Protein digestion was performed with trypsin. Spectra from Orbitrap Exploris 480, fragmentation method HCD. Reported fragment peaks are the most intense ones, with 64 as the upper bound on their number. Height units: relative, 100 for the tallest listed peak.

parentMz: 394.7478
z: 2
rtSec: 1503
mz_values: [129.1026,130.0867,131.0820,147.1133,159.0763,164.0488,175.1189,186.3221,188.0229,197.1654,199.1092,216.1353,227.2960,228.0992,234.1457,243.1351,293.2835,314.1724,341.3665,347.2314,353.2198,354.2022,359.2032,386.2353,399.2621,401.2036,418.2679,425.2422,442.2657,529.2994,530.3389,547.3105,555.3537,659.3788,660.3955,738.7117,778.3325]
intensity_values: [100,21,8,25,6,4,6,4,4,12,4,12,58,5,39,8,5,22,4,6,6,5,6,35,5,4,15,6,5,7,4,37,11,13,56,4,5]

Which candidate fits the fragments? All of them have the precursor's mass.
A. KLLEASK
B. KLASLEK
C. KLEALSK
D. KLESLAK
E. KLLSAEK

C; KLEALSK. Looking at matched b and y ions, we get 5 for A, 3 for B, 8 for C, 4 for D and 3 for E.

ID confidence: probable, 95%
Annotation:
129.1026 y1-H2O
130.0867 y1-NH3
147.1133 y1
216.1353 y2-H2O
234.1457 y2
243.1351 int(LE)
314.1724 int(LEA)
347.2314 y3
353.2198 b3-H2O
354.2022 b3-NH3
386.2353 precursor-NH3++
401.2036 int(EALS)
418.2679 y4
425.2422 b4-NH3
442.2657 b4
529.2994 y5-H2O
547.3105 y5
555.3537 b5
660.3955 y6